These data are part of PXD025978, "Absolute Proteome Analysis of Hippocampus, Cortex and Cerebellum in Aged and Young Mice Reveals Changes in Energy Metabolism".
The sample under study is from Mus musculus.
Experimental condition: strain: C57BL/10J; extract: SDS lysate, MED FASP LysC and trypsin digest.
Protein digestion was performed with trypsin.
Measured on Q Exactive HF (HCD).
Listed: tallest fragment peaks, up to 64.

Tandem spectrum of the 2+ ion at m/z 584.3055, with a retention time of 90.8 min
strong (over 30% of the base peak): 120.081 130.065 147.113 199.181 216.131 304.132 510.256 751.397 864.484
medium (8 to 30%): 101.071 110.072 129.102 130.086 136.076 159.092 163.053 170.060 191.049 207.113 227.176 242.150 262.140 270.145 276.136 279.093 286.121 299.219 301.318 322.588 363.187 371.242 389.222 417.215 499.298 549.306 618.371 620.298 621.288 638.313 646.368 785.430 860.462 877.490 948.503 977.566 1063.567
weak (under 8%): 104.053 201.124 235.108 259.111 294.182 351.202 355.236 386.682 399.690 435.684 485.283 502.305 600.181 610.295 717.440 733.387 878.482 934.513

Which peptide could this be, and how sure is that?
SCLLLQFTDK
Conf.: very high, 99%

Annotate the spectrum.
101.071 -> immonium Q, 120.081 -> immonium F, 129.102 -> y1-H2O, 130.086 -> y1-NH3, 147.113 -> y1, 163.053 -> a2, 191.049 -> b2, 199.181 -> LL-CO internal, 227.176 -> LL internal, 242.150 -> LQ internal, 262.140 -> y2, 276.136 -> a3, 286.121 -> b3-H2O, 304.132 -> b3, 355.236 -> LLQ internal, 363.187 -> y3, 389.222 -> a4, 417.215 -> b4, 502.305 -> LLQF internal, 510.256 -> y4, 620.298 -> y5-H2O, 621.288 -> y5-NH3, 638.313 -> y5, 733.387 -> y6-H2O, 751.397 -> y6, 864.484 -> y7, 977.566 -> y8

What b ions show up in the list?
b2, b3 and b4.

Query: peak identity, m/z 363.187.
The signal at m/z 363.187 corresponds to y3, namely the last 3 residues (TDK), charge 1+.

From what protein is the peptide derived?
Ras-related protein Rab-2A (Rab2a, P53994), residues 20 to 29 (shared; other genes: 1).